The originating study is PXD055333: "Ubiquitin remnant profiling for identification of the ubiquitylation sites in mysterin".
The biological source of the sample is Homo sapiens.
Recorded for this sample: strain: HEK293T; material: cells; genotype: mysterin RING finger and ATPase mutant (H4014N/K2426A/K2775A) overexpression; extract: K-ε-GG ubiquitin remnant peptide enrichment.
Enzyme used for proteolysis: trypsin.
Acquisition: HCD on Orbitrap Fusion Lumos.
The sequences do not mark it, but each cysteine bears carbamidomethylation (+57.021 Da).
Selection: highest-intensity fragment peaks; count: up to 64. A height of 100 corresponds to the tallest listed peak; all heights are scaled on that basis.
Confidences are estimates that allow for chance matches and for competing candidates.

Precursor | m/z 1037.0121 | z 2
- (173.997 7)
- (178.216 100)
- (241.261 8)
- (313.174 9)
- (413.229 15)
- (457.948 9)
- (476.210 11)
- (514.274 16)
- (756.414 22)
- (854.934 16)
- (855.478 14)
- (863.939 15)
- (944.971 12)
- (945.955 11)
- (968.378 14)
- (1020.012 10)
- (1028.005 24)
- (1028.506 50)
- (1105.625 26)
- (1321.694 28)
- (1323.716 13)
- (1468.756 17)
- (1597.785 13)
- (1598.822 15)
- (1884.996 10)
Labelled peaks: 413.229 -> y3+ +HTR, 514.274 -> y4+ +T, 756.414 -> y5+ +K(gg), 855.478 -> y6+ +V, 1105.625 -> y8+ +HL, 1321.694 -> y10+ +TD, 1468.756 -> y11+ +F, 1597.785 -> y12+ +E, 944.971 -> y14++ +YQ, 476.210 -> b4+, 854.934 -> y13-NH3++, 1028.005 -> p-H2O++, 1028.506 -> p-NH3++
Plausible peptides:
1. SPYQEFTDHLVK(gg)THTR, confident, 99%
PTMs: a diglycine remnant of ubiquitin on K12 | Molecular formula: C91H137N27O29 | Matched intensity: 54% | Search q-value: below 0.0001 | From protein: Small ribosomal subunit protein uS5 (RPS2, P15880) | Measured neutral mass: 2072.010 Da | Order not shown by the fragments: S1-P2, Y3-Q4, T7-D8, H9-L10, H14-R16